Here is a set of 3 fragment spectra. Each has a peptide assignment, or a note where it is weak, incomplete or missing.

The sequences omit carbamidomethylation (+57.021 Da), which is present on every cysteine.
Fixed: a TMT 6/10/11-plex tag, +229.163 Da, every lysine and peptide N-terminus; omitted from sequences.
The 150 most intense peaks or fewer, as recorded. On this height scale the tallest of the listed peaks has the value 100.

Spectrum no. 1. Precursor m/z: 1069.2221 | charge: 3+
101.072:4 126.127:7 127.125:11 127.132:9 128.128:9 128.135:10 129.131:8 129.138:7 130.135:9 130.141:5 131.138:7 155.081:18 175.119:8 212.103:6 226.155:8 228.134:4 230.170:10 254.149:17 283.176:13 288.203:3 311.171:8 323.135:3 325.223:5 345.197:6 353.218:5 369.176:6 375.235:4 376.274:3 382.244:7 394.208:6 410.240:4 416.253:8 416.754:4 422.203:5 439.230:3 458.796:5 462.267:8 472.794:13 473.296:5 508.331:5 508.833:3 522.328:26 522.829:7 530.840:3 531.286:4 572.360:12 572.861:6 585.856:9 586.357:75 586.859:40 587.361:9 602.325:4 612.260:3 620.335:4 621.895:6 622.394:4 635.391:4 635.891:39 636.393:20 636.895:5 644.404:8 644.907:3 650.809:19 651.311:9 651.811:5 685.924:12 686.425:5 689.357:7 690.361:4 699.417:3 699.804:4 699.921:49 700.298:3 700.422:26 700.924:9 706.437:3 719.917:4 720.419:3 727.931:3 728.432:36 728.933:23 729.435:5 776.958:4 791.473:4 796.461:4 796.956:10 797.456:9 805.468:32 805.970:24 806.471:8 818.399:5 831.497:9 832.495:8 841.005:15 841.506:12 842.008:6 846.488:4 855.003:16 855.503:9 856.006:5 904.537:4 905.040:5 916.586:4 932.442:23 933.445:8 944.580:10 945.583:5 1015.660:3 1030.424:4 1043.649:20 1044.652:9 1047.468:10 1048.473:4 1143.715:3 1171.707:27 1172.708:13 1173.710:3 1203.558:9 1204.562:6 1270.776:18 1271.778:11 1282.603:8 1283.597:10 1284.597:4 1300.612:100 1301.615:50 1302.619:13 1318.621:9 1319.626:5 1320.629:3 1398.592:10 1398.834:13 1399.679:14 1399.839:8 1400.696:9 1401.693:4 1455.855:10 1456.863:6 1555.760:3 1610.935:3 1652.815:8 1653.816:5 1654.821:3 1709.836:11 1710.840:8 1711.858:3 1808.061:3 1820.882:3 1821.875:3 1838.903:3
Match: DKELVQVQGPGVVPGVDNESAS(ph)SSIR - toss-up, 55% / DKELVQVQGPGVVPGVDNES(ph)ASSSIR - toss-up, 40%
The doubt is over which residue is modified.
Fragment matches (first sequence): 1300.612 -> y13-H3PO4; 586.357 -> b6++; 1301.615 -> y13-H3PO4 13C; 699.921 -> b8++; 586.859 -> b6++ 13C; 635.891 -> b7++; 728.432 -> b9++; 805.468 -> b11++; 1171.707 -> b6; 522.328 -> b5++; 700.422 -> b8++ 13C; 805.970 -> b11++ 13C; 932.442 -> y9-H3PO4; 728.933 -> b9++ 13C; 1043.649 -> b5; 636.393 -> b7++ 13C; 650.809 -> y13-H3PO4++; 1270.776 -> b7; 155.081 -> internal GP; 254.149 -> internal PGV; 855.003 -> b12++; 1399.679 -> y14-H3PO4; 1172.708 -> b6 13C; 1302.619 -> y13-H3PO4 13C2; 472.794 -> b4++; 1398.834 -> b8; 1709.836 -> y18-H3PO4; 1271.778 -> b7 13C; 127.125 -> reporter; 1455.855 -> b9; 944.580 -> b4; 1047.468 -> y10-H3PO4; 1398.592 -> y13; 796.956 -> b11-NH3++; 230.170 -> tag ion; 128.135 -> reporter; 855.503 -> b12++ 13C; 1203.558 -> y12-H3PO4; 128.128 -> reporter; 651.311 -> y13-H3PO4++ 13C; 587.361 -> b6++ 13C2; 130.135 -> reporter; 700.924 -> b8++ 13C2; 1044.652 -> b5 13C; 797.456 -> b11-NH3++ 13C; 831.497 -> b3; 127.132 -> reporter; 462.267 -> y4; 933.445 -> y9-H3PO4 13C; 175.119 -> y1; 129.131 -> reporter; 832.495 -> b3 13C; 1710.840 -> y18-H3PO4 13C; 416.253 -> b3++; 1399.839 -> b8 13C; 1652.815 -> y17-H3PO4; 311.171 -> internal GPGV; 806.471 -> b11++ 13C2; 522.829 -> b5++ 13C; 689.357 -> y7-H3PO4; 131.138 -> reporter; 126.127 -> reporter; 129.138 -> reporter; 1204.562 -> y12-H3PO4 13C; 369.176 -> internal PGVD; 345.197 -> b1; 1456.863 -> b9 13C; 212.103 -> internal GPG; 729.435 -> b9++ 13C2; 473.296 -> b4++ 13C; 651.811 -> y13-H3PO4++ 13C2; 353.218 -> internal PGVV; 818.399 -> y8-H3PO4; 1653.816 -> y17-H3PO4 13C; 945.583 -> b4 13C; 130.141 -> reporter; 636.895 -> b7++ 13C2; 856.006 -> b12++ 13C2; 905.040 -> b13++ 13C; 719.917 -> b9-NH3++; 796.461 -> b11-H2O++; 602.325 -> y6-H3PO4; 375.235 -> y3; 101.072 -> Imm-Q; 416.754 -> b3++ 13C; 904.537 -> b13++; 699.804 -> y13++; 846.488 -> b12-NH3++; 916.586 -> a4; 228.134 -> internal VQ; 690.361 -> y7-H3PO4 13C; 1048.473 -> y10-H3PO4 13C; 776.958 -> b10++; 1030.424 -> y9; 531.286 -> y5-H3PO4; 1173.710 -> b6 13C2; 612.260 -> internal PGVDNE; 1015.660 -> a5; 1808.061 -> b13; 1143.715 -> a6; 1711.858 -> y18-H3PO4 13C2; 1555.760 -> y16-H3PO4; 288.203 -> y2; 720.419 -> b9-NH3++ 13C; 1654.821 -> y17-H3PO4 13C2

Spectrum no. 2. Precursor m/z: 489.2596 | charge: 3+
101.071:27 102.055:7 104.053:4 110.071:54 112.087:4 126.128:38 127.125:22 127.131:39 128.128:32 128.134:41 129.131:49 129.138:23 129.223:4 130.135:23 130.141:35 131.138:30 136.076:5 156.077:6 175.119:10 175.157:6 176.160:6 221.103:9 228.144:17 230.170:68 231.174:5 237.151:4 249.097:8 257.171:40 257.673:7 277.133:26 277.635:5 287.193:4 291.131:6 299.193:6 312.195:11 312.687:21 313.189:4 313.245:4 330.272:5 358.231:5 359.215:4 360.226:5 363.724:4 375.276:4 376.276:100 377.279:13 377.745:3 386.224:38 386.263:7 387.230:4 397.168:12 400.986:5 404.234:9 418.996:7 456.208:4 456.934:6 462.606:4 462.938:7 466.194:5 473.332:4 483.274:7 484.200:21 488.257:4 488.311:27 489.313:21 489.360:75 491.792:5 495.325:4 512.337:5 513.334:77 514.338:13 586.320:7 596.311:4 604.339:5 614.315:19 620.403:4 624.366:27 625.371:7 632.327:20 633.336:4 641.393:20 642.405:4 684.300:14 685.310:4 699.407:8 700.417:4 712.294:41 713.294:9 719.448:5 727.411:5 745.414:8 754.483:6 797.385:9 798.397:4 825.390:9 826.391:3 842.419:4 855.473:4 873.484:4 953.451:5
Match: S(ph)SPMLQHK - very likely, 90% / SS(ph)PMLQHK - long shot, 10%
The doubt is over which residue is modified.
Formula: C55[13C]8H107N14[15N]2O19PS | Mass error: +0.3 ppm | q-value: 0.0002
Fragment matches (first sequence): 376.276 -> y1; 513.334 -> y2; 230.170 -> tag ion; 110.071 -> Imm-H; 129.131 -> reporter; 128.134 -> reporter; 712.294 -> b4; 257.171 -> y2++; 127.131 -> reporter; 126.128 -> reporter; 386.224 -> b2-H3PO4; 130.141 -> reporter; 128.128 -> reporter; 131.138 -> reporter; 101.071 -> Imm-Q; 624.366 -> y3-NH3; 129.138 -> reporter; 130.135 -> reporter; 127.125 -> reporter; 484.200 -> b2; 312.687 -> y3-NH3++; 641.393 -> y3; 614.315 -> b4-H3PO4; 684.300 -> a4; 514.338 -> y2 13C; 377.279 -> y1 13C; 397.168 -> b1; 713.294 -> b4 13C; 625.371 -> y3-NH3 13C; 257.673 -> y2++ 13C; 483.274 -> b3-H3PO4; 754.483 -> y4; 231.174 -> tag ion 13C; 466.194 -> b2-H2O; 491.792 -> y6++; 313.189 -> y3-NH3++ 13C; 456.208 -> a2; 387.230 -> b2-H3PO4 13C; 685.310 -> a4 13C; 104.053 -> Imm-M; 495.325 -> y2-H2O; 377.745 -> y4++

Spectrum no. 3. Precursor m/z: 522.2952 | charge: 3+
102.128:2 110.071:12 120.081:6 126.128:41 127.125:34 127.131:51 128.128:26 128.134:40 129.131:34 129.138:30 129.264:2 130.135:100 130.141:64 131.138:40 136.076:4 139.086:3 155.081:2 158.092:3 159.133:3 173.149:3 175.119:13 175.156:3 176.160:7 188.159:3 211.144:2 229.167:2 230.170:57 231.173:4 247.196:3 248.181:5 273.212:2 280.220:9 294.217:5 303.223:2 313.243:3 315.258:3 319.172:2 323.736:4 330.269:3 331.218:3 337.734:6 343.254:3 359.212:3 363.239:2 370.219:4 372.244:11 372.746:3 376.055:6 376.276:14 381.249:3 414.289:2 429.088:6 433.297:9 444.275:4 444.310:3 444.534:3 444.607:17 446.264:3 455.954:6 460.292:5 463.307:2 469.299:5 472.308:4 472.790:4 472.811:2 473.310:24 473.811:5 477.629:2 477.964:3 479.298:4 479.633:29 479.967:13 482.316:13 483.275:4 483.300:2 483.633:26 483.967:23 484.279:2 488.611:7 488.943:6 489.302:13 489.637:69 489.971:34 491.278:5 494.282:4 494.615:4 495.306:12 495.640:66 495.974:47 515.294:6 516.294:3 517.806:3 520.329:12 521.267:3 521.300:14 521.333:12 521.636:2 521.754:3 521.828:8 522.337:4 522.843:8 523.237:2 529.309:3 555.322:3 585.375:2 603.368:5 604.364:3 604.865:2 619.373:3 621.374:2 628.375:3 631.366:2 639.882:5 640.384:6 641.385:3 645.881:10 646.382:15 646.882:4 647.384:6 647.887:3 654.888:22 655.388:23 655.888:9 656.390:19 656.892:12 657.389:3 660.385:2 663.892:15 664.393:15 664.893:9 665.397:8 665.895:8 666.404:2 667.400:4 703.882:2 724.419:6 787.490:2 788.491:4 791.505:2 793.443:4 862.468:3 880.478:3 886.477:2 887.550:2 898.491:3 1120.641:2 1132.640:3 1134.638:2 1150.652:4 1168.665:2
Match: KSS(ph)GFSGK - near certain, 98%
Formula: C58[13C]12H117N13[15N]3O21P | Mass error: +0.5 ppm | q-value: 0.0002
Fragment matches: 130.135 -> reporter; 489.637 -> precursor-H3PO4+++; 130.141 -> reporter; 230.170 -> tag ion; 127.131 -> reporter; 126.128 -> reporter; 128.134 -> reporter; 131.138 -> reporter; 129.131 -> reporter; 489.971 -> precursor-H3PO4+++ 13C; 127.125 -> reporter; 129.138 -> reporter; 128.128 -> reporter; 376.276 -> y1; 520.329 -> y3; 372.244 -> b3-H3PO4++; 433.297 -> y2; 724.419 -> y5; 337.734 -> b2++; 120.081 -> Imm-F; 294.217 -> b1++; 231.173 -> tag ion 13C; 793.443 -> y6-H3PO4; 667.400 -> y4; 372.746 -> b3-H3PO4++ 13C; 517.806 -> b6-H3PO4++

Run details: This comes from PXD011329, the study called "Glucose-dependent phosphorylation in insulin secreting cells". The material is from Rattus norvegicus. The study asks how glucose stimulation changes protein phosphorylation and kinase activity over time in insulin-secreting rat beta-cells. INS-1E cells were exposed to high glucose (16.7 mM) or kept at low glucose (2.5 mM) for 5, 30 and 60 min. Samples were TMT10plex-multiplexed, so each run holds several conditions, and both phospho-enriched and non-enriched fractions were analysed. For digestion, trypsin was used. Which instrument? LTQ Orbitrap Elite.